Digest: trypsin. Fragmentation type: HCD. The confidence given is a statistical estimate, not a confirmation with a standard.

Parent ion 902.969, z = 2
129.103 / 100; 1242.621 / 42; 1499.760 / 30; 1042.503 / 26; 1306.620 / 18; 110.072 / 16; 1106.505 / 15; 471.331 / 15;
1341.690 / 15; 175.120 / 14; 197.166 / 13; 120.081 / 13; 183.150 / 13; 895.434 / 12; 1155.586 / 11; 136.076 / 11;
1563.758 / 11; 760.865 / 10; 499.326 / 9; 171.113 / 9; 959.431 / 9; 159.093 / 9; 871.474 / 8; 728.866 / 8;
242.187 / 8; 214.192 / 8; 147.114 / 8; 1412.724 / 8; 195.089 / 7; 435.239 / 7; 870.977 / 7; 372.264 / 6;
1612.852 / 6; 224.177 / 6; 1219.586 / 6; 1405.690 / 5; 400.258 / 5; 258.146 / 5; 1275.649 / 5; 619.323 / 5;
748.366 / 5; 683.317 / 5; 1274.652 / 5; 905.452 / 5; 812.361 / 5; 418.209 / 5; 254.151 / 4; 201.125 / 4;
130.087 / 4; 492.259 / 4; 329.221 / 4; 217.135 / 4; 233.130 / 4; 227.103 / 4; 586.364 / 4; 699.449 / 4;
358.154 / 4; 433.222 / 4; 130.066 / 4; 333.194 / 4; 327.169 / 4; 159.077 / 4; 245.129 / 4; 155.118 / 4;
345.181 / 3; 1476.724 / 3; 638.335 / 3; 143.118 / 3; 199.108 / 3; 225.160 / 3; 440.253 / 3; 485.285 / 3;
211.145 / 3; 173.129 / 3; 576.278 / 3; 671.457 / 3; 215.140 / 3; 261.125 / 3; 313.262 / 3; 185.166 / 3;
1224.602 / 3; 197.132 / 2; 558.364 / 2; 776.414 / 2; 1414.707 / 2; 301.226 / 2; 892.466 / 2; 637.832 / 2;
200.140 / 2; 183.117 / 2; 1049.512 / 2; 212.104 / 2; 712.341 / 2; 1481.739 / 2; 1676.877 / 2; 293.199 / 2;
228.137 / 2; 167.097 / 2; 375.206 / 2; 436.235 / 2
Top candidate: KISAVSIFFETM[+15.9949]PYR
Est. probability: 99%
PTMs: oxidation on M12
Calculated mass: 1803.9229 Da
Share of listed intensity explained: 53%
Cleavages seen: 11 of 14
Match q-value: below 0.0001
Precursor neutral mass: 1803.923 Da
Order not fixed by the main ion series: K1-I2, T11-M12, P13-Y14
Annotation: {"y10-CH4SO": 1242.621, "y13-CH4SO": 1499.760, "y8-CH4SO": 1042.503, "y10": 1306.620, "y8": 1106.505, "a5": 471.331, "y11-CH4SO": 1341.690, "y1": 175.120, "imm F": 120.081, "y7-CH4SO": 895.434, "y9-CH4SO": 1155.586, "imm Y": 136.076, "y13": 1563.758, "b5": 499.326, "y7": 959.431, "prec-CH4SO++ M+1": 871.474, "b2": 242.187, "a2": 214.192, "y12-CH4SO": 1412.724, "y3": 435.239, "prec-CH4SO++": 870.977, "a4": 372.264, "y14-CH4SO": 1612.852, "b2-H2O": 224.177, "y9": 1219.586, "y11": 1405.690, "b4": 400.258, "internal-SAV": 258.146, "y5-CH4SO": 619.323, "y6-CH4SO": 748.366, "y5": 683.317, "y6": 812.361, "y3-NH3": 418.209, "b3": 329.221, "b6": 586.364, "b7": 699.449, "internal-SAVS": 345.181, "y12": 1476.724, "b2-NH3": 225.160, "a6": 558.364, "a3": 301.226}